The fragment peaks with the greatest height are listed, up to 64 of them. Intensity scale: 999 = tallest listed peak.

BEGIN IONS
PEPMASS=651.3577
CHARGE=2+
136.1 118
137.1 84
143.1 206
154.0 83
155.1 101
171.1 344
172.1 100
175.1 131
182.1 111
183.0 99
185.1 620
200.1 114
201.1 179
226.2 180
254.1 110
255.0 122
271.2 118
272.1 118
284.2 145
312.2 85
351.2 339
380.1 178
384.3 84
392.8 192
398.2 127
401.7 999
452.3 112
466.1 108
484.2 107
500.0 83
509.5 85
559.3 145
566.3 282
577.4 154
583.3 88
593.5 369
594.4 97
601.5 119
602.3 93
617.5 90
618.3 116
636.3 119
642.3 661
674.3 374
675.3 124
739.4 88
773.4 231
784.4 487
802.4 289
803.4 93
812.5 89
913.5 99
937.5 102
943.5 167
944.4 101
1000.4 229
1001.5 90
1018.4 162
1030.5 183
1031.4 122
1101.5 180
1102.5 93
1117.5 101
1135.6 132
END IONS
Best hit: VALSEPQPER[+10.0083]R[+10.0083] (confident)
Elemental formula: C42[13C]12H92N10[15N]8O18; Mass error: +0.5 ppm; Backbone bonds with an ion: 6 of 10; From protein: Serrate RNA effector molecule homolog (SRRT, Q9BXP5); Neutral mass: 1300.701 Da
Identified fragments: 401.7 y6²⁺, 642.3 precursor-H2O²⁺, 185.1 y1, 171.1 b2, 351.2 y2, 802.4 y6, 566.3 y9²⁺, 1000.4 y8-H2O, 143.1 a2, 1018.4 y8, 577.4 y4, 559.3 y4-H2O or b10²⁺, 284.2 b3, 1117.5 b10, 803.4 y6+i

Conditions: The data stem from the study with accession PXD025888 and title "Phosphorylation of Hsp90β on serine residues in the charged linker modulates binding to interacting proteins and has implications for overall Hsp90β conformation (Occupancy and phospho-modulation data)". Taxonomy: Homo sapiens. The instrument used was Orbitrap Fusion. Fragment tolerance: 0.5 m/z.